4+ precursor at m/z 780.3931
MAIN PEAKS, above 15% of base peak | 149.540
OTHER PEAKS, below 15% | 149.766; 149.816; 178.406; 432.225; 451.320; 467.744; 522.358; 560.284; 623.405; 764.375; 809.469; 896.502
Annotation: 451.320 y1, 522.358 y2, 623.405 y3, 809.469 y5, 896.502 y6, 764.375 b5
Match: [TMTpro]-AEGSDVANAVLDGADC[Carbamidomethyl]IM[Oxidation]LSGETAK[TMTpro]
Reliability: 90%
Error: -0.7 ppm
Taxon: Homo sapiens
Observed mass: 3117.543 Da
Residues the ladder does not order: A1-D5, V6-L19, G21-E22

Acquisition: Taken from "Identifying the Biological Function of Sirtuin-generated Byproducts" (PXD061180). The sample was obtained from Homo sapiens. Conditions of this sample: strain: HCT116; material: cell lysate; extract: soluble fraction after 48-58 °C heat gradient; multiplexed treatments: water control, O-acetyl-ADP-ribose, ADP-ribose, nicotinamide, NAD, AMP (1 mM each). Proteolysis: trypsin. Precursors were fragmented using HCD; instrument: Orbitrap Fusion Lumos.